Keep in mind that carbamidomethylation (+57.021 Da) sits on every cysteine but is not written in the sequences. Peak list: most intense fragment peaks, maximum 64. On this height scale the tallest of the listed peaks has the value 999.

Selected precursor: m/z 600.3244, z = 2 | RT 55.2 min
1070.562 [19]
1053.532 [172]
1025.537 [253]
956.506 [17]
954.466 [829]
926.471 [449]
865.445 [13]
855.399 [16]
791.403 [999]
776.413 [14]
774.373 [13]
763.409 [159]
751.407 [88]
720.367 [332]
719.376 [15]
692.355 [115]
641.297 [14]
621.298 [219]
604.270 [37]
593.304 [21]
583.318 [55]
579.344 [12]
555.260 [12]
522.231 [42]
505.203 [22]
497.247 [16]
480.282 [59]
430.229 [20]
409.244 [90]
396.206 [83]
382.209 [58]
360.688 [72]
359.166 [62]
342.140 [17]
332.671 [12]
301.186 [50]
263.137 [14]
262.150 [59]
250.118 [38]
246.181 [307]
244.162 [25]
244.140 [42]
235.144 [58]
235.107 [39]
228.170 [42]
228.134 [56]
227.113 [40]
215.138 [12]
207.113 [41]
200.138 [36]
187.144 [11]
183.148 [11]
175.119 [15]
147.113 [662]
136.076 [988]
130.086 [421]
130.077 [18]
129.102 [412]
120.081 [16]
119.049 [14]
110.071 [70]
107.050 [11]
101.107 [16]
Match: SRDYVVAYVK
Probability correct: 99%
Runners-up: none close
Elemental formula: C55H86N14O16 | Calculated monoisotopic mass: 1198.6346 Da | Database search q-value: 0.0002 | Precursor neutral mass: 1198.634 Da
Identified fragments: b7 = 791.403 | imm. Y = 136.076 | b8 = 954.466 | y1 = 147.113 | a8 = 926.471 | y1-NH3 = 130.086 | y1-H2O = 129.102 | b6 = 720.367 | y2 = 246.181 | a9 = 1025.537 | b5 = 621.298 | b9 = 1053.532 | a7 = 763.409 | y3 = 409.244 | b7(2+) = 396.206 | b6(2+) = 360.688 | b3 = 359.166 | y4 = 480.282 | internal YV-CO = 235.144 | y2-H2O = 228.170 | b4 = 522.231 | b2 = 244.140 | internal AY-CO = 207.113 | b2-NH3 = 227.113 | internal AY = 235.107 | b5-NH3 = 604.270 | b4-NH3 = 505.203 | a5 = 593.304 | b3-NH3 = 342.140 | y8 = 956.506 | imm. K = 101.107 | internal YV = 263.137 | b7-NH3 = 774.373 | y5 = 579.344

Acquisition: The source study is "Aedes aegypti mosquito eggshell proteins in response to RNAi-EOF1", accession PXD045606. The specimen is from Aedes aegypti aegypti. Aedes aegypti females were injected with dsRNA against eggshell organizing factor 1 (EOF1) or a firefly luciferase control, then blood fed. Eggshells from mature follicles were isolated and their proteins compared by proteomics to find proteins changed by EOF1 knockdown. Experimental condition: material: eggshell from mature ovarian follicles; extract: 6 M guanidine hydrochloride extraction, gel band; time: 4 days after blood meal. Proteolytic enzyme: trypsin. Which instrument? Q Exactive Plus.